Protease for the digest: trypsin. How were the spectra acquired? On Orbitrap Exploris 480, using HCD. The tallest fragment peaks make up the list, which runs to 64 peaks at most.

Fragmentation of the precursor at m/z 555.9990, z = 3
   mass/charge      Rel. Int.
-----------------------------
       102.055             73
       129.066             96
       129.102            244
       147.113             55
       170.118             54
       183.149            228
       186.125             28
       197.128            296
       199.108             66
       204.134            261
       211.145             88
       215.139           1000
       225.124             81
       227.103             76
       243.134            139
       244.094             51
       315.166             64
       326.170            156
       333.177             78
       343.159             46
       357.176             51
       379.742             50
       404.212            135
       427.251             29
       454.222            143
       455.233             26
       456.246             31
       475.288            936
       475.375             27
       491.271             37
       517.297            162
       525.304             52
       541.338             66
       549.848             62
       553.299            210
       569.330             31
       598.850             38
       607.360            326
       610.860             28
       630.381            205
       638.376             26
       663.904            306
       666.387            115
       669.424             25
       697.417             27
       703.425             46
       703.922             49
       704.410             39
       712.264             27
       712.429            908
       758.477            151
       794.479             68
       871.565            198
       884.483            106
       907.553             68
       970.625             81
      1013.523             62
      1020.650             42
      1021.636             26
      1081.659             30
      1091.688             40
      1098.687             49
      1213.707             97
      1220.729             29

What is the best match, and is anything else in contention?
EIPLDQVLKILAEGK [confident, 99%]

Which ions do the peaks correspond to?
147.113 (y1+), 204.134 (y2+), 333.177 (y3+), 404.212 (y4+), 517.297 (y5+), 630.381 (y6+), 758.477 (y7+), 379.742 (y7++), 871.565 (y8+), 970.625 (y9+), 1098.687 (y10+), 549.848 (y10++), 1213.707 (y11+), 607.360 (y11++), 663.904 (y12++), 712.429 (y13++), 475.288 (y13+++), 243.134 (b2+), 129.102 (y1-H2O+), 186.125 (y2-H2O+), 315.166 (y3-H2O+), 1081.659 (y10-NH3+), 541.338 (y10-NH3++), 598.850 (y11-NH3++), 703.425 (y13-H2O++), 703.922 (y13-NH3++), 225.124 (b2-H2O+), 102.055 (a1+), 215.139 (a2+), 183.149 (int(IP-CO)), 211.145 (int(IP)), 244.094 (int(DQ)), 326.170 (int(PLD)), 343.159 (int(DQV)), 357.176 (int(LDQ)), 456.246 (int(LDQV)), 553.299 (int(PLDQV))